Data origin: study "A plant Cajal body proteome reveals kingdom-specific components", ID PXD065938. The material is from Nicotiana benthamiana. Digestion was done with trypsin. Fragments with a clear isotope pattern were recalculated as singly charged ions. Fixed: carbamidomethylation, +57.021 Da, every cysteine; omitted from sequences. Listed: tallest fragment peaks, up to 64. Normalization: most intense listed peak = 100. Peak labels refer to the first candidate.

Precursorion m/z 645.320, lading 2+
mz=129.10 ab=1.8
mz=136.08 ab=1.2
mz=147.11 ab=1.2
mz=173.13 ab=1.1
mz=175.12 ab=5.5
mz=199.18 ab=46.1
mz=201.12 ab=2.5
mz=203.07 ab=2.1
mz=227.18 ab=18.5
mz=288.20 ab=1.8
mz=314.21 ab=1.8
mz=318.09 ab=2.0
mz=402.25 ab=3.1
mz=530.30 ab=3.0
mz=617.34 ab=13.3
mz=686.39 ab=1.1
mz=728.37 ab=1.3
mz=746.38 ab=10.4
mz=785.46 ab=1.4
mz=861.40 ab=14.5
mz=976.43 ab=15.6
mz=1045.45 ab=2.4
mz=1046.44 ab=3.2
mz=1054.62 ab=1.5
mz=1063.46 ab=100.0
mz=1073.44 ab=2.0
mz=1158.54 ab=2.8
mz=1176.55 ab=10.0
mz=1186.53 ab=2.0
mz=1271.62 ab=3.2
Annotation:
y1	175.12
y2	288.20
y3	402.25
y4	530.30
y5	617.34
y6	746.38
y7	861.40
y8	976.43
y9	1063.46
y10	1176.55
b2	227.18
b3	314.21
y6-H2O	728.37
y9-H2O	1045.45
y9-NH3	1046.44
y10-H2O	1158.54
a2	199.18
internal-LS-CO	173.13
internal-LS	201.12
internal-SD	203.07
internal-SDD	318.09
Peptide call: LLSDDESQNIR
How sure: 0.99
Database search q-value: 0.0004; Order not shown by the fragments: none